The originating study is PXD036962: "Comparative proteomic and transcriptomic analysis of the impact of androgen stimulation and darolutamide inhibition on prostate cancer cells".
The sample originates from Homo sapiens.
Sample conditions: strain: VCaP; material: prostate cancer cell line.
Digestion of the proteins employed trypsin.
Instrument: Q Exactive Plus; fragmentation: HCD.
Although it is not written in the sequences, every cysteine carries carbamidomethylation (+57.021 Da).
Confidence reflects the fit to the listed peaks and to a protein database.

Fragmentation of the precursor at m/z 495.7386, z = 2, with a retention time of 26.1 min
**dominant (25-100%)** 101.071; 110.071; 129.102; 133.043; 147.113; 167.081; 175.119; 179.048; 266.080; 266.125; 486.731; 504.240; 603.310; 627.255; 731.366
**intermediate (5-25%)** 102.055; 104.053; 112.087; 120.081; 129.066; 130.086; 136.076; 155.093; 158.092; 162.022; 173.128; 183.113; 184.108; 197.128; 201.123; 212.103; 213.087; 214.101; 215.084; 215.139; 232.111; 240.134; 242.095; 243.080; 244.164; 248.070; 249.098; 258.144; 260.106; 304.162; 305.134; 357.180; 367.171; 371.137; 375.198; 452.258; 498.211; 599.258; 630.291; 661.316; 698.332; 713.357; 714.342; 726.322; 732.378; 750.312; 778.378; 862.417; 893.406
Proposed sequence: QMQVEAER
Estimated confidence: confident, 99%
Modifications: none
Chemical formula: C39H67N13O15S
Calculated monoisotopic mass: 989.4600 Da
Error: +2.6 ppm
Matched intensity: 34%
Bonds covered: 7 of 7
Protein's organism: Homo sapiens
Neutral mass: 989.463 Da
Cleavage: one end was not made by the enzyme
Peak assignments: 101.07 [a1] | 102.06 [immonium E] | 104.05 [immonium M] | 112.09 [immonium R-NH3] | 158.09 [y1-NH3] | 175.12 [y1] | 232.11 [a2] | 242.10 [b2-H2O] | 243.08 [b2-NH3] | 260.11 [b2] | 304.16 [y2] | 357.18 [y6-H2O++] | 371.14 [b3-NH3] | 375.20 [y3] | 486.73 [precursor-H2O++] | 504.24 [y4] | 603.31 [y5] | 713.36 [y6-H2O] | 714.34 [y6-NH3] | 731.37 [y6] | 862.42 [y7]